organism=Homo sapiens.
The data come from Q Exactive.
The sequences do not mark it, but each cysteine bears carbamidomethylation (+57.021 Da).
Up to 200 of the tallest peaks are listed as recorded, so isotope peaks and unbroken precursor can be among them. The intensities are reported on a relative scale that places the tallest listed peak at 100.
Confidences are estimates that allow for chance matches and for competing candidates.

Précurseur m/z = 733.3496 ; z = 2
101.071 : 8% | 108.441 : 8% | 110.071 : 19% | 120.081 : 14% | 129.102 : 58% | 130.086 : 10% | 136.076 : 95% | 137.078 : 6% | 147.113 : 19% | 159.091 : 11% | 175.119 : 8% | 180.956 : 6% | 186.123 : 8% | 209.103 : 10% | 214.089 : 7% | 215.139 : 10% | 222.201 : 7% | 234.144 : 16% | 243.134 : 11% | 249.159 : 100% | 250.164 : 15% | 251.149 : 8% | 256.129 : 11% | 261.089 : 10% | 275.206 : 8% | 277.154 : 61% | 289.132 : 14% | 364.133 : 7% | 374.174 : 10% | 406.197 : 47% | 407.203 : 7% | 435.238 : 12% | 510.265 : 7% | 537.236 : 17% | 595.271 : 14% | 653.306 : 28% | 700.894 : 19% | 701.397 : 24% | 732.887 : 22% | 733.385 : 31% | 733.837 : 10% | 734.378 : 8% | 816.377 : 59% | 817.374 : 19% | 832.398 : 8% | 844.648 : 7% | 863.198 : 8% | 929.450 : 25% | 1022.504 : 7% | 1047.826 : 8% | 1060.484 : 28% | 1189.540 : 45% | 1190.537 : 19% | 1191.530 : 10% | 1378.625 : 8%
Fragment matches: 147.113 = y1; 275.206 = y2; 435.238 = y3; 653.306 = y5; 816.377 = y6; 929.450 = y7; 1060.484 = y8; 1189.540 = y9; 595.271 = y9(2+); 277.154 = b2; 406.197 = b3; 537.236 = b4; 129.102 = y1-H2O; 130.086 = y1-NH3; 249.159 = a2; 215.139 = LE-CO internal; 243.134 = LE internal; 261.089 = EM internal; 289.132 = CK internal; 374.174 = LEM internal; 136.076 = Y immonium; 137.078 = Y immonium 13C; 250.164 = a2 13C; 407.203 = b3 13C; 817.374 = y6 13C; 1190.537 = y9 13C; 1191.530 = y9 13C2
Hits:
- YLEMIYSMCKK 0.99
Elemental formula: C65H104N14O18S3
Calculated mass: 1464.6815 Da
Precursor error: +2.1 ppm
Explained intensity: 71%
Backbone bonds with an ion: 8 of 10